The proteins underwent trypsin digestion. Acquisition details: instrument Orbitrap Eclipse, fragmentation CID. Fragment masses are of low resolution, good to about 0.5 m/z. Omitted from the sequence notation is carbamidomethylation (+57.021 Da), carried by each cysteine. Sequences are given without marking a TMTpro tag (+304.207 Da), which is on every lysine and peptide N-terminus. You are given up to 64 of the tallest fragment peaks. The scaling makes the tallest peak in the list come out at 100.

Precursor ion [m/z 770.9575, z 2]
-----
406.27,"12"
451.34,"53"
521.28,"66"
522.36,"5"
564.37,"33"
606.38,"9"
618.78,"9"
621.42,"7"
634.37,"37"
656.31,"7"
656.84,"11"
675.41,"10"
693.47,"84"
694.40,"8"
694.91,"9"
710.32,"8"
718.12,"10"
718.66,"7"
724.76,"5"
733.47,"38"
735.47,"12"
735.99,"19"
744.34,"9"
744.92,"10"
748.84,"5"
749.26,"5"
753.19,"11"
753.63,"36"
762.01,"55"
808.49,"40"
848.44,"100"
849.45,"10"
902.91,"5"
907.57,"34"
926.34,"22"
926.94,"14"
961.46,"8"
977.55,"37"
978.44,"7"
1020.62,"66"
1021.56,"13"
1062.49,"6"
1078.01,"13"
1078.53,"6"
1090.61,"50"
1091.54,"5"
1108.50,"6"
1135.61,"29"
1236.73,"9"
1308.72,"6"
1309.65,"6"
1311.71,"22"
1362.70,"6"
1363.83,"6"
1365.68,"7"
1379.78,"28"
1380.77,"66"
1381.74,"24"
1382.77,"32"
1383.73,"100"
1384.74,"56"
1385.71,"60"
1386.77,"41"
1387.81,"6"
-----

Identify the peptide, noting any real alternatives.
TDIVDELK, very strong

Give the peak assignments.
451.34 y1, 564.37 y2, 693.47 y3, 808.49 y4, 907.57 y5, 1020.62 y6, 1135.61 y7, 406.27 b1, 521.28 b2, 634.37 b3, 733.47 b4, 848.44 b5, 977.55 b6, 1090.61 b7, 675.41 y3-H2O, 606.38 a3, 762.01 precursor-H2O^2, 522.36 b2 13C, 694.40 y3 13C, 849.45 b5 13C, 978.44 b6 13C, 1021.56 y6 13C, 1091.54 b7 13C